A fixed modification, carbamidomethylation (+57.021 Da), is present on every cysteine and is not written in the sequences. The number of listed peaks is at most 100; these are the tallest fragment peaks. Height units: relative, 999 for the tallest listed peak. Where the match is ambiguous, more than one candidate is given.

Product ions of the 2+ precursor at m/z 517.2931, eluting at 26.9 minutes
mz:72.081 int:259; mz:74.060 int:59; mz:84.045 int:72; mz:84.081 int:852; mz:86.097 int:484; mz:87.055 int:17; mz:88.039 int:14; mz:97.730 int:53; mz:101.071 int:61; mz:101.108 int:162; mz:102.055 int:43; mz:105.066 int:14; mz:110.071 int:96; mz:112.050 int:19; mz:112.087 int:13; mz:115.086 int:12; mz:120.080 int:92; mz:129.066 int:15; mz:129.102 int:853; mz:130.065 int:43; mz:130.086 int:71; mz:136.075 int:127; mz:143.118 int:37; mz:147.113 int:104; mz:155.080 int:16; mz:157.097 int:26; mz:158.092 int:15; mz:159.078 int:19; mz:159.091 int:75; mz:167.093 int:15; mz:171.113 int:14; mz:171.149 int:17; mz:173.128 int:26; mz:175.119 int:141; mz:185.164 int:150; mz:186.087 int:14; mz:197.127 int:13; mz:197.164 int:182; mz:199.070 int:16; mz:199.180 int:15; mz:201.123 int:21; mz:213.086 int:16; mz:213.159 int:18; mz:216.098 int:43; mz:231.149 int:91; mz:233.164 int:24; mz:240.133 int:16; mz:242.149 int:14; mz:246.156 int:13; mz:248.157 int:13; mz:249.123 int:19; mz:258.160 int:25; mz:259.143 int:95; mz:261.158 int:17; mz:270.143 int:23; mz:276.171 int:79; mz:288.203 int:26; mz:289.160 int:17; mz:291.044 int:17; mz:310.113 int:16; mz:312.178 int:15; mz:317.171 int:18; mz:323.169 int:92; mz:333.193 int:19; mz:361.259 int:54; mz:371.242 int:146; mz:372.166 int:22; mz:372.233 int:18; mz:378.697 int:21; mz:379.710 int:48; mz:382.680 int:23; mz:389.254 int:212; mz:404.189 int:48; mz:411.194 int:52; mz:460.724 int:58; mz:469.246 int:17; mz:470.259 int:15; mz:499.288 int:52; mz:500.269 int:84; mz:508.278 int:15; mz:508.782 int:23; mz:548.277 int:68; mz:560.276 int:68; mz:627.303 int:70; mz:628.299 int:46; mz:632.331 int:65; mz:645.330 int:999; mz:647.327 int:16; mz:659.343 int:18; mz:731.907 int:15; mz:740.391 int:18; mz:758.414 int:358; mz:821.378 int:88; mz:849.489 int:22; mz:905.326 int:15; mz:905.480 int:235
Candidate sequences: {"KFLPSTANR": "secure"}
Modified residues: none
Molecular formula: C46H76N14O13
Calculated monoisotopic mass: 1032.5716 Da
Precursor error: +0.0 ppm
Explained intensity: 54%
Protein's organism: Homo sapiens
Measured neutral mass: 1032.572 Da
Order not fixed by the main ion series: S5-A7
Fragment annotation: 175.119: y1, 289.160: y2, 548.277: y5, 645.330: y6, 323.169: y6²⁺, 758.414: y7, 379.710: y7²⁺, 905.480: y8, 276.171: b2, 389.254: b3, 158.092: y1-NH3, 628.299: y6-NH3, 258.160: b2-H2O, 259.143: b2-NH3, 371.242: b3-H2O, 101.108: a1, 361.259: a3, 508.782: precursor-NH3²⁺, 186.087: int AN, 233.164: int FL-CO, 261.158: int FL, 74.060: imm T, 84.081: imm K-NH3, 86.097: imm L/I, 87.055: imm N, 112.087: imm R-NH3, 120.080: imm F

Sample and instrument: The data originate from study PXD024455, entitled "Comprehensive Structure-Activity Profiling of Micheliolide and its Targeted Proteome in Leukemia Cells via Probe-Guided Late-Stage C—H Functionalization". Species of origin: Homo sapiens. Recorded for this sample: strain: M9-ENL1; material: cell lysate; extract: neutravidin pull-down with biotinylated micheliolide probe. Digestion protease: trypsin. Setup: Q Exactive Plus, HCD.